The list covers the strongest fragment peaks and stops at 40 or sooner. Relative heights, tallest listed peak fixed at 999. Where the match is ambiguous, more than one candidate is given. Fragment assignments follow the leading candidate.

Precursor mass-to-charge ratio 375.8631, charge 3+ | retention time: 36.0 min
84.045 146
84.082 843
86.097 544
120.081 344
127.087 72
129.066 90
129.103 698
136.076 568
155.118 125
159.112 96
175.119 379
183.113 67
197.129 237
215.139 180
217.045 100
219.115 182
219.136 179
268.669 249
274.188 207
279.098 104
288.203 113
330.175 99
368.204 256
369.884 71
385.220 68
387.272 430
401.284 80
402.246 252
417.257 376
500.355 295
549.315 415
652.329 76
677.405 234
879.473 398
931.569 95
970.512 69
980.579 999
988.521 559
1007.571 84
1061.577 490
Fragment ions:
Imm-K-NH3: 84.08
y4: 549.32
y7: 879.47
y1: 175.12
Imm-F: 120.08
y3: 402.25
y5: 677.41
y2: 274.19
a2: 219.12
Imm-Q-NH3: 84.05
y3-NH3: 385.22
b2-CH4SO: 183.11
Peptide: M[Oxidation]VSDKFQVR
Estimated confidence: 0.99
Could also be: -
Molecular formula: C48H80N14O15S
Calculated monoisotopic mass: 1124.5648 Da
Precursor mass error: +2.3 ppm
Source protein: DNA-directed RNA polymerase I subunit RPA2 (POLR1B, Q9H9Y6)
Neutral mass: 1124.567 Da

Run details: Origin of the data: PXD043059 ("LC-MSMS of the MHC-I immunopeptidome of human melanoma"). The sample material stems from Homo sapiens. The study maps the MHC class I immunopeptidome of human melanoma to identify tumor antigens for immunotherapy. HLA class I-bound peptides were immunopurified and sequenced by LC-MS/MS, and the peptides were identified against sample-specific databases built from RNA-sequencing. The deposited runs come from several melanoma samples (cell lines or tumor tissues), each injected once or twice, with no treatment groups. The sample: extract: MHC class I immunoprecipitated peptides. These peptides were analyzed without prior protease digestion. Spectrometer: orbitrap.